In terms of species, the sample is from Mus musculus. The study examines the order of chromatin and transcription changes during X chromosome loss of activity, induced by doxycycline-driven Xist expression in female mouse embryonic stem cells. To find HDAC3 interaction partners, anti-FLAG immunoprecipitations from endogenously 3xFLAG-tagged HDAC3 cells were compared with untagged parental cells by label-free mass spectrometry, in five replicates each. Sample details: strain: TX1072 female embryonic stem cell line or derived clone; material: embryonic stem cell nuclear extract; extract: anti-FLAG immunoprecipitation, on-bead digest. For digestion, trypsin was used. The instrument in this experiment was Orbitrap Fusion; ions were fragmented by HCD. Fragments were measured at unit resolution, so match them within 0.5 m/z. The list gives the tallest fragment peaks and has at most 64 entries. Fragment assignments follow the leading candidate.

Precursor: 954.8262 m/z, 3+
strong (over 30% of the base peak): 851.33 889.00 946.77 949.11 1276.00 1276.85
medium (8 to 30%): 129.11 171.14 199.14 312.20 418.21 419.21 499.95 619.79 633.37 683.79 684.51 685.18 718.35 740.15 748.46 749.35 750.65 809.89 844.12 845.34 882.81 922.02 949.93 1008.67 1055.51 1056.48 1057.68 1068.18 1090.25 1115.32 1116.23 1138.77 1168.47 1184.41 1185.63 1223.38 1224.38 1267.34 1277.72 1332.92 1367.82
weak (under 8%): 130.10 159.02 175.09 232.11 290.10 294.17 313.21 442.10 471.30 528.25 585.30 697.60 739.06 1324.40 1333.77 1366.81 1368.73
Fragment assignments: 418.21 [y(4)], 633.37 [y(6) +SK], 499.95 [y(9)²⁺ +HLD], 1055.51 [y(10) +G], 585.30 [y(11)²⁺ +L], 1366.81 [y(13) +PT], 683.79 [y(13)²⁺], 1276.00 [y(23)²⁺], 199.14 [b(2) +TP], 312.20 [b(3) +L], 619.79 [b(11)²⁺], 1367.82 [b(12) +E], 1057.68 [b(19)²⁺], 1115.32 [b(20)²⁺ +D], 129.11 [y(1)-H2O], 739.06 [y(14)-H2O²⁺], 294.17 [b(3)-H2O], 171.14 [a(2)], 748.46 [y(7) or b(13)²⁺], 419.21 [y(4) iso1], 1368.73 [b(12) iso1]
Sequence: TPLPTLNERDTEQPTLGHLDSKPSSK picked at isotope +1 (confidence 85%)
Modified residues: none
Chemical formula: C122H201N35O44
Intensity explained: 33%
Cleavages seen: 11 of 25
From protein: Serine/threonine-protein kinase MARK2 (Mark2, Q05512)
Protein positions: 6-31
Species: Mus musculus
Measured neutral mass: 2861.457 Da (M+1 peak)
Order not shown by the fragments: T1-P2, P4-T11, P14-T15, H18-L19, S21-K22, P23-K26